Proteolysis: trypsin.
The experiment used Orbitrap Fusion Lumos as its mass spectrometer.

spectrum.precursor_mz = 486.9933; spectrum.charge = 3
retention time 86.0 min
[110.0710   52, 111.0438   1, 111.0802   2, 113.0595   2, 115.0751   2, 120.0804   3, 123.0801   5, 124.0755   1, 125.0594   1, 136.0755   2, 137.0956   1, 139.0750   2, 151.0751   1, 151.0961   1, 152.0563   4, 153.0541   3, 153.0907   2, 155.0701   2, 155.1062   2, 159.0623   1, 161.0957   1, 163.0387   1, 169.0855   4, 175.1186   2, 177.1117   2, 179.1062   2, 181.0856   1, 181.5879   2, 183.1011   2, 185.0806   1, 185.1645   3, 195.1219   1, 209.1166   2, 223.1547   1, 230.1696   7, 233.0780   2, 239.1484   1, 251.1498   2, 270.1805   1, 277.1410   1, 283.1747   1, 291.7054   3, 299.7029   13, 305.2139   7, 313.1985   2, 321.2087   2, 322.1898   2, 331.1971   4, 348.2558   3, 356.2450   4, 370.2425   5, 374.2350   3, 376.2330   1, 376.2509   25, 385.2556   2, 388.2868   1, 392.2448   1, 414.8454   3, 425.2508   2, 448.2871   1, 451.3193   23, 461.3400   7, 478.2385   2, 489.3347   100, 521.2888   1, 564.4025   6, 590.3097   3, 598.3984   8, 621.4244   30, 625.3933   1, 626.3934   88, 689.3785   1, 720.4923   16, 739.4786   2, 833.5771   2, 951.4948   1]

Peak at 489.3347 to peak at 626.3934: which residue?
Observed 137.0587, residue mass 137.0589, matched to histidine (H).

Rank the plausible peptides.
(+304.21)-ALHLVGLK(+304.21) (prob. 99%)

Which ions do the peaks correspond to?
489.3347	b2
626.3934	b3
110.0710	immonium H
621.4244	y3
376.2509	b1
451.3193	y1
720.4923	y4
598.3984	a3
461.3400	a2
305.2139	cleaved tag
564.4025	y2
370.2425	b4 2+
348.2558	a1
251.1498	LH internal
739.4786	b4
833.5771	y5
223.1547	LH-CO internal
448.2871	b6 2+
270.1805	LVG internal

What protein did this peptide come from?
Fatty acid synthase (Fasn, P19096), residues 1379 to 1386.

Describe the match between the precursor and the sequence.
Calculated m/z 486.9932 implies an error of +0.1 ppm.